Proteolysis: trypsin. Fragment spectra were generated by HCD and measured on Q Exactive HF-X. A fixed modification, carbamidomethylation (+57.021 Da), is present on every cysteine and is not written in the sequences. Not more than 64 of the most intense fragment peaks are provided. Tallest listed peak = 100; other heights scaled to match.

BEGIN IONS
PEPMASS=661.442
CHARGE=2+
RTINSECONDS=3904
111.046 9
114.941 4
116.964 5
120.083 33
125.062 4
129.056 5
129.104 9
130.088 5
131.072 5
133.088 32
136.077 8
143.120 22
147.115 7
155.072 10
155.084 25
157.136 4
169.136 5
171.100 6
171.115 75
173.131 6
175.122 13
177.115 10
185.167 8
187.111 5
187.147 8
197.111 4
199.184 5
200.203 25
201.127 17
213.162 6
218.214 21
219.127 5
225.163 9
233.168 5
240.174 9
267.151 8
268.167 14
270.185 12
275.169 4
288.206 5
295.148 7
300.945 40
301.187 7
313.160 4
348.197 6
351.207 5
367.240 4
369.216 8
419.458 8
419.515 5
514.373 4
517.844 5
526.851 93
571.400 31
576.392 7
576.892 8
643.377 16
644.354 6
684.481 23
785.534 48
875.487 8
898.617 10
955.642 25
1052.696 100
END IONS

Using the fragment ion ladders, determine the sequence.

Precursor neutral mass is 1320.869 Da (m/z 661.442, charge state 2+).

y series, C-terminal end first, starting from the mass of water plus a proton (19.018):
y1 175.122: +156.104 = R
y2 288.206: +113.084 = L/I
y4 514.373: +226.167 = a mass that would fit L/I + L/I
y5 571.400: +57.027 = G
y6 684.481: +113.081 = L/I
y7 785.534: +101.053 = T
y8 898.617: +113.083 = L/I
y9 955.642: +57.025 = G
y10 1052.696: +97.054 = P
Going from the last y ion to the whole peptide (MH+): 269.18 = a gap that fits L/I + R (order open)

b ions: N-terminus first, starting mass one proton (1.007):
b2 171.115: +170.108 = a gap that fits A + V, or G + L/I (order open)
b3 270.185: +99.070 = V
b4 367.240: +97.055 = P

Result: [gap 170.108]VPGLTLG[gap 226.167]LR, incomplete where a mass is shown. Mass does not tell L from I, so L stands for either.

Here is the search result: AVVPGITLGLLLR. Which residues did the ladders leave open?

Gap 170.108 -> AV (170.106)
Gap 226.167 -> LL (226.168)
Calculated mass 1320.849 Da; observed 1320.869 Da.

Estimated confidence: 99%
Identified fragments:
143.120	a2
155.084	internal-PG
171.115	b2
175.122	y1
268.167	internal-PGI
270.185	b3
288.206	y2
367.240	b4
369.216	internal-PGIT
514.373	y4
517.844	y10-H2O^2
526.851	y10^2
571.400	y5
576.392	y11^2
576.892	y11^2 13C
684.481	y6
785.534	y7
898.617	y8
955.642	y9
1052.696	y10